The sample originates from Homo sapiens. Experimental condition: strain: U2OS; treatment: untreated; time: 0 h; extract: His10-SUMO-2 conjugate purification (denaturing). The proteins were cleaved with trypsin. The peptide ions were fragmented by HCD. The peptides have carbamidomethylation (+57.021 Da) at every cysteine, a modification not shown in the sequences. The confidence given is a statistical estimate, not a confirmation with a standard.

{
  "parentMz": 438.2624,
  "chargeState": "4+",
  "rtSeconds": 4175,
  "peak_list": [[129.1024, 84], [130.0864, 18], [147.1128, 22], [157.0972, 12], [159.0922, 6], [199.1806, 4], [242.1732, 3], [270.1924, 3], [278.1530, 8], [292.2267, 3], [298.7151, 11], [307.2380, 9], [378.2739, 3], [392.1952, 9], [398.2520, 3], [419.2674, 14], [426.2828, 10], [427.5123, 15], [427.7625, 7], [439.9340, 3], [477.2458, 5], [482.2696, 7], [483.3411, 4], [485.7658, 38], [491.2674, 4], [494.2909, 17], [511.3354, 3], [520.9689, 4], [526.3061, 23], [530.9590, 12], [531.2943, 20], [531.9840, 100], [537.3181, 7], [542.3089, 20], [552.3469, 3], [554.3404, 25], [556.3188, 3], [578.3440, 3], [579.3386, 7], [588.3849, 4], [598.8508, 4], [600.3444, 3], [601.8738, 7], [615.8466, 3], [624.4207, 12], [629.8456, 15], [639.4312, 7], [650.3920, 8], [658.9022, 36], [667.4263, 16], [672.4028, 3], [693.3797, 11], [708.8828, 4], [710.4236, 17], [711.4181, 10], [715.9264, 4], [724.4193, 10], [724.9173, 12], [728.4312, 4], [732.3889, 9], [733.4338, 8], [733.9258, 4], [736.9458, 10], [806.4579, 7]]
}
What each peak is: 147.1128 y1 +K | 278.1530 y2 +M | 392.1952 y3 +N | 491.2674 y4 +V | 485.7658 y8^2 | 542.3089 y9^2 +I | 598.8508 y10^2 +L | 494.2909 y12^3 +RQ | 531.9840 y13^3 +L | 157.0972 b1 +[Carbamyl]-I | 426.2828 b3 +LR | 554.3404 b4 +Q | 667.4263 b5 +L | 736.9458 b12^2 | 130.0864 y1-NH3 | 537.3181 b4-NH3 | 650.3920 b5-NH3 | 728.4312 b12-NH3^2 | 129.1024 a1 | 639.4312 a5 | 270.1924 internal-LR | 398.2520 internal-LRQ | 511.3354 internal-LRQL
Interpretation: [Carbamyl]-ILRQLIHRSVVNMK, probability 0.99
Modified residues: carbamylation on the N-terminus
Formula: C76H136N26O19S
Theoretical neutral mass: 1749.0196 Da
Precursor mass error: +0.5 ppm
Matched intensity: 55%
Protein match: Cyclin-dependent kinase 12 (CDK12, Q9NYV4)
Precursor neutral mass: 1749.020 Da